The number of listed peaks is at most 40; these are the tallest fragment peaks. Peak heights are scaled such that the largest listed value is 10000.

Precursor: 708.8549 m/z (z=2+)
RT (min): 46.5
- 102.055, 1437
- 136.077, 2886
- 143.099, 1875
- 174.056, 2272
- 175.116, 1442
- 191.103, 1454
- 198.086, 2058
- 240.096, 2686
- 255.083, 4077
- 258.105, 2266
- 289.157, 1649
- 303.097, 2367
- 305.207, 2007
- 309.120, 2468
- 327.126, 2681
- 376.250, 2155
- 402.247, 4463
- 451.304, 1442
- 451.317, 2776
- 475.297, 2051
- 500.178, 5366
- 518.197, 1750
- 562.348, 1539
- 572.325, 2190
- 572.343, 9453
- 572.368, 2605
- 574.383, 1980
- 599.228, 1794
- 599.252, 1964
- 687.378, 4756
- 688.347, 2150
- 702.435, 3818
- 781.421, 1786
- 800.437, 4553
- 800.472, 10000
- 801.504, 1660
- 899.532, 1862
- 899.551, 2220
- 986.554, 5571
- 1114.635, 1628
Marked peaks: 175.116: y1 +R, 289.157: y2 +N, 402.247: y3 +I, 572.343: y5 +GI, 687.378: y6 +D, 800.472: y7 +L, 899.532: y8 +V, 986.554: y9 +S, 1114.635: y10 +Q, 174.056: b1 +[Acetyl]-M, 303.097: b2 +E, 518.197: b4 +QS, 500.178: b4-H2O, 599.252: b5-H2O, 240.096: int EQ-H2O, 258.105: int EQ, 102.055: immonium E
Ranking:
* [Acetyl]-MEQSVLDGIINR [0.99]
Calculated monoisotopic mass: 1415.7079 Da
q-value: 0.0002

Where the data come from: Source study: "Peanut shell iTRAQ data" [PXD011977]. Taxon: Arachis hypogaea. Recorded for this sample: run type: fraction series; material: shell; extract: high-pH reversed-phase peptide fraction; itraq channels: mixed treatment conditions. Digested with trypsin. Measured on TripleTOF 5600.